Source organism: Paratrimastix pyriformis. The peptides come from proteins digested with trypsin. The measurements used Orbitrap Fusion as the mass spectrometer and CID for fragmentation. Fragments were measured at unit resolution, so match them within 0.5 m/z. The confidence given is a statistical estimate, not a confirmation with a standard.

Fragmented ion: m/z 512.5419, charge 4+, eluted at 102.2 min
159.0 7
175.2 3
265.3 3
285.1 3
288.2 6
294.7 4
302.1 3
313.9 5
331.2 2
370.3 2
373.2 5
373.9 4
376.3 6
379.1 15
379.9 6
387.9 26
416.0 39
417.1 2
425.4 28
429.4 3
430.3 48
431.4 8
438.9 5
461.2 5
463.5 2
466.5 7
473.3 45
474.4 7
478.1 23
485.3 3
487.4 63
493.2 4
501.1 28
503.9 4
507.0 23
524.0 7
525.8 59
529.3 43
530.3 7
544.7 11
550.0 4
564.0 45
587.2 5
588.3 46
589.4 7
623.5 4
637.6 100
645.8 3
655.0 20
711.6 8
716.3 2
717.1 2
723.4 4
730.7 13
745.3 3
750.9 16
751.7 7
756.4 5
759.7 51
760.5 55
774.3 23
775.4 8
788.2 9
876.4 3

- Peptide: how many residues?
  Its length is 15 residues.

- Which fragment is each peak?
  imm(W): 159.0
y1: 175.2
y2: 288.2
b1: 331.2
y6²⁺: 387.9
b9³⁺: 425.4
b2: 430.3
b2 M+1: 431.4
y7²⁺: 461.2
y4: 473.3
y4 M+1: 474.4
b10³⁺: 487.4
y12³⁺ or b7²⁺: 507.0
b11³⁺: 525.8
b3: 529.3
b3 M+1: 530.3
b12³⁺: 544.7
b8²⁺: 564.0
y5: 588.3
y5 M+1: 589.4
b9²⁺: 637.6
y10²⁺: 655.0
b10²⁺: 730.7
y12-H2O²⁺: 750.9
y6-H2O: 756.4
y12²⁺: 759.7
y6: 774.3
y6 M+1: 775.4
b11²⁺: 788.2
b6: 876.4

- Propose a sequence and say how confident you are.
  (+229.16)-TVVPLHHLFWDGQIR, almost certain, 99%